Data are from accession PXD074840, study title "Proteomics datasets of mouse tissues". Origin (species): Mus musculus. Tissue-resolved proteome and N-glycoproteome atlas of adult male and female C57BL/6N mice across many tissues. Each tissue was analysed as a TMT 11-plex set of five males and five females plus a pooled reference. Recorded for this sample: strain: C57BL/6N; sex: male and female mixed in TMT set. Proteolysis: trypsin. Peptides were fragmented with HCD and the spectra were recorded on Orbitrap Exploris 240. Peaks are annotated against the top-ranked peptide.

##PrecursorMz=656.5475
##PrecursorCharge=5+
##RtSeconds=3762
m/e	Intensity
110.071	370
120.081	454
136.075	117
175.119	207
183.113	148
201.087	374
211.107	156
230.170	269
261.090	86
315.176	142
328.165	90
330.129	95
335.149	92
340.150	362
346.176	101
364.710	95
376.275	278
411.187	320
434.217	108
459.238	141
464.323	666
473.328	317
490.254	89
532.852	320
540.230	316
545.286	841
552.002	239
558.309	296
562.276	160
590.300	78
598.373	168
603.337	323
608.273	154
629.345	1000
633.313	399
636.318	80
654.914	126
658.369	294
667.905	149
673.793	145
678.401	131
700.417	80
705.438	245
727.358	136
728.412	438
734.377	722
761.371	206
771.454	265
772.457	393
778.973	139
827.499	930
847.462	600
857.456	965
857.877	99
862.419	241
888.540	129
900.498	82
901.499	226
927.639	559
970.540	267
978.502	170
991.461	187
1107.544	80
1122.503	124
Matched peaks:
immonium H: 110.071
immonium Y: 136.075
whole tag: 230.170
y_1: 376.275
b_10(2+): 608.273
y_8(2+): 667.905
b_11(2+): 673.793
b_15-H2O(2+): 857.877
Putative peptide: TREGNDLYHEMIESGVINLK[TMT6plex]DATSK[TMT6plex]
Certainty: uncertain
Precursor neutral mass: 3277.701 Da